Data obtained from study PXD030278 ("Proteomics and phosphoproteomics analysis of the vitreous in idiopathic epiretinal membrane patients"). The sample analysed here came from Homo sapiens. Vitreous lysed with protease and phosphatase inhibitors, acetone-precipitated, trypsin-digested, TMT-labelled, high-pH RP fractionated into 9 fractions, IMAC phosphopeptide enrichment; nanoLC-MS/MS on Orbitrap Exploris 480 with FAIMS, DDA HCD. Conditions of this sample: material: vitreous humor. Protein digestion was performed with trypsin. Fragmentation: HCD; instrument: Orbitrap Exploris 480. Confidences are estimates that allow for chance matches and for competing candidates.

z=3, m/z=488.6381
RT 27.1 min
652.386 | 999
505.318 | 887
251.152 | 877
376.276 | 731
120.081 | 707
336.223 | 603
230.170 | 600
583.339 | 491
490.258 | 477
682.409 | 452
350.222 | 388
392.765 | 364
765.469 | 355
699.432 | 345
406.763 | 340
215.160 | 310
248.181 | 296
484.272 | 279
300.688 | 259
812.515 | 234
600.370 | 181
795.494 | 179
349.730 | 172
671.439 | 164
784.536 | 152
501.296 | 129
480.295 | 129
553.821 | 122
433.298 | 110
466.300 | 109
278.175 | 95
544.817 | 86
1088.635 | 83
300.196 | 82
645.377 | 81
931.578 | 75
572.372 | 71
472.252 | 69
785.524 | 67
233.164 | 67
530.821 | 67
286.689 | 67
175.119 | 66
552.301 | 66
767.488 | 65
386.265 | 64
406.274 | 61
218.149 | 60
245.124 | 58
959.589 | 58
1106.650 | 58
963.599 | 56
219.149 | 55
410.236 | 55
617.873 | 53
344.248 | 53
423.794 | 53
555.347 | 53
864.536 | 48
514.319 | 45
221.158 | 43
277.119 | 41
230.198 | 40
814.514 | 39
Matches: {"[TMT6plex]-RDVVLFEK[TMT6plex]": "very strong, 99%"}
Elemental formula: C62[13C]8H116N14[15N]2O17 | Error: +0.8 ppm | Share of listed intensity explained: 69% | Observed mass: 1462.892 Da
Labelled peaks: imm(F) = 120.08 | intact tag = 230.17 | b2^2+ = 251.15 | FE internal = 277.12 | b3^2+ = 300.69 | b4^2+ = 350.22 | y1 = 376.28 | b1 = 386.27 | b5^2+ = 406.76 | b6^2+ = 480.30 | b2-17 = 484.27 | b2 = 501.30 | y2 = 505.32 | y7-18^2+ = 530.82 | b7^2+ = 544.82 | a3 = 572.37 | b3-17 = 583.34 | b3 = 600.37 | y3 = 652.39 | a4 = 671.44 | b4-17 = 682.41 | b4 = 699.43 | y4 = 765.47 | b5-17 = 795.49 | b5 = 812.52 | y5 = 864.54 | b6 = 959.59 | y6 = 963.60 | b7 = 1088.64